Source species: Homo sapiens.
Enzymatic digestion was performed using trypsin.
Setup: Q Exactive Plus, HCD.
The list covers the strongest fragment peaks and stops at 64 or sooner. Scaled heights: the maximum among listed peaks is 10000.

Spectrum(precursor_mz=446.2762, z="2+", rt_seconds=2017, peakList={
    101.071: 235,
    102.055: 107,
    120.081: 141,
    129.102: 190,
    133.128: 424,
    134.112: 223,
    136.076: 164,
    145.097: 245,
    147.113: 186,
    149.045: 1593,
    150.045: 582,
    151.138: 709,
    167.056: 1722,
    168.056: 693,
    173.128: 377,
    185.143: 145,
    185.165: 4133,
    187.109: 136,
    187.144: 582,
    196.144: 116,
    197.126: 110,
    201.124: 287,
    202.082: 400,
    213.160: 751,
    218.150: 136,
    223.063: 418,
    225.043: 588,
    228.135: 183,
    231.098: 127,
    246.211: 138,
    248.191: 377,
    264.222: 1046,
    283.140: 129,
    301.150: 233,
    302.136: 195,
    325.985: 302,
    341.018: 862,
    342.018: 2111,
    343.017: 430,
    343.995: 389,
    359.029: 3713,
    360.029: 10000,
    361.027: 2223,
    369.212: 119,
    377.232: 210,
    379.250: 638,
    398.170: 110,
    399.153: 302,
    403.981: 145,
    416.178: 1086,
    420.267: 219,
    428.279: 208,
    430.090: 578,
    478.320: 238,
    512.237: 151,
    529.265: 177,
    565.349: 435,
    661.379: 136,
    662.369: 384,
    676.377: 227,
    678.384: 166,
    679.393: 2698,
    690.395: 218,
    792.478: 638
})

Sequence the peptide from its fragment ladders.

Precursor at m/z 446.2762 and 2+, hence neutral mass 890.538 Da.

Take water plus a proton (19.018) as the start and read the y series from the C-terminus:
y1 151.138: +132.120 = K(+4.03)
y2 264.222: +113.084 = L/I
y3 379.250: +115.028 = D
y4 478.320: +99.070 = V
y5 565.349: +87.029 = S
y6 679.393: +114.044 = N
y7 792.478: +113.085 = L/I
From: last y ion; to: whole peptide (MH+); difference: 99.07 = V

Match: VINSVDIK[Label:2H(4)], calculated mass 890.537 Da. Caveat: nothing in these steps tells L from I.

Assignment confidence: very strong
Peaks accounted for:
* 133.128 = y(1)-H2O
* 134.112 = y(1)-NH3
* 151.138 = y(1)
* 185.165 = a(2)
* 213.160 = b(2)
* 246.211 = y(2)-H2O
* 264.222 = y(2)
* 283.140 = int NSV-H2O
* 301.150 = int NSV
* 302.136 = int SVD
* 379.250 = y(3)
* 416.178 = int NSVD
* 478.320 = y(4)
* 565.349 = y(5)
* 661.379 = y(6)-H2O
* 662.369 = y(6)-NH3
* 679.393 = y(6)
* 792.478 = y(7)